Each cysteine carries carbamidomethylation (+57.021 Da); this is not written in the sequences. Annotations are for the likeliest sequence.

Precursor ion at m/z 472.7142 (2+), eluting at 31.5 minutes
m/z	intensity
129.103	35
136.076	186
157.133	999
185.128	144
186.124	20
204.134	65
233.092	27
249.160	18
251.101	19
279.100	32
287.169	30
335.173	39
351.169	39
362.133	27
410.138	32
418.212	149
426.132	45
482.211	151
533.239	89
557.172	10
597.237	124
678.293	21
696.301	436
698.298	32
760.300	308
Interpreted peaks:
204.13 → y2
351.17 → y3
482.21 → y4
597.24 → y5
760.30 → y6
185.13 → b2
129.10 → y1-H2O
186.12 → y2-H2O
287.17 → y3-CH4SO
418.21 → y4-CH4SO
233.09 → y4-NH3^2
533.24 → y5-CH4SO
696.30 → y6-CH4SO
157.13 → a2
410.14 → int YDM
557.17 → int YDMM[Oxidation]
136.08 → Y immonium
Candidate: AIYDMM[Oxidation]GK
How sure: about even
Competing matches: AIYDM[Oxidation]MGK [about even]

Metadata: Species of origin: Homo sapiens. The enzyme used for digestion was trypsin. Peptides were fragmented with HCD.